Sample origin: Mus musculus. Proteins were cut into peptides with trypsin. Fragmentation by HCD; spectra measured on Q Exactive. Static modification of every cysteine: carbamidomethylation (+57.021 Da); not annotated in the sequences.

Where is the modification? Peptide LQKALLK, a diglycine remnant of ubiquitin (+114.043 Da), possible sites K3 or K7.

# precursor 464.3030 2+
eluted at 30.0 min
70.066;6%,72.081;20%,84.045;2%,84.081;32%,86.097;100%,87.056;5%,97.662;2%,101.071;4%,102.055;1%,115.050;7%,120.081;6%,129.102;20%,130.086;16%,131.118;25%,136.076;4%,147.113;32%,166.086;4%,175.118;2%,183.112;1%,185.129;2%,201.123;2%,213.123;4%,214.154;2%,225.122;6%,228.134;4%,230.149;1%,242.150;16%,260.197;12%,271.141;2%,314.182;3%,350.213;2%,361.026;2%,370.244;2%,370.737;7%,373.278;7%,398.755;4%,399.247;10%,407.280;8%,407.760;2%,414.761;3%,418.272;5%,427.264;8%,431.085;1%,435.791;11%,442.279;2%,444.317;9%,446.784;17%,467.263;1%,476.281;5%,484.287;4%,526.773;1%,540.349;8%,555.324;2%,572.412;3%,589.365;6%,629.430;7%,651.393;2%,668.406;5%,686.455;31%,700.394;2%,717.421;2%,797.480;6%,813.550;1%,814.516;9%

Site: K3. Peptide: LQK[GG]ALLK. The ion evidence from y1 at 147.113, y2 at 260.197 and y4 at 444.317 matches a modified K3 and not a modification on K7.

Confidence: 99%
Assignments:
immonium L/I	86.10
immonium K-NH3	84.08
y1	147.11
y5	686.46
y1-H2O	129.10
b2	242.15
y1-NH3	130.09
y2	260.20
y6-NH3²⁺	399.25
y4	444.32
y6	814.52
int. K[GG]AL	427.26
int. K[GG]ALL	540.35
y3	373.28
y6-NH3	797.48
b2-NH3	225.12
b5	668.41
b3	484.29
immonium Q	101.07
int. K[GG]A	314.18
y6²⁺	407.76
immonium Q-NH3	84.05
int. AL	185.13
a2	214.15
b4	555.32
b3-NH3	467.26